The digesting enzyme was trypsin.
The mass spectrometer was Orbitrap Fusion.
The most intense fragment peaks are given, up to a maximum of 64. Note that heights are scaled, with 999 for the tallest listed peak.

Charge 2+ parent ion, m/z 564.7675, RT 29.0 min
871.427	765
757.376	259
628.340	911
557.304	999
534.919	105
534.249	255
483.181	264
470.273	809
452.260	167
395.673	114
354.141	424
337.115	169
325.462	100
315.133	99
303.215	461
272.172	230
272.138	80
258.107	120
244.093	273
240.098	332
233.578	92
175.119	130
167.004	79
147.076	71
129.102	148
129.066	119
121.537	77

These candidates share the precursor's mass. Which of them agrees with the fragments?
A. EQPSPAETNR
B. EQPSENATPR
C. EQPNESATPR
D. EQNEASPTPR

Option D, EQNEASPTPR.

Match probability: 99%
Labelled peaks:
- y1 +R, 175.119
- y2 +P, 272.172
- y4 +PT, 470.273
- y5 +S, 557.304
- y6 +A, 628.340
- y7 +E, 757.376
- y8 +N, 871.427
- b2 +EQ, 258.107
- y4-H2O, 452.260
- b2-H2O, 240.098
- b3-H2O, 354.141
- b4-H2O, 483.181
- internal NE, 244.093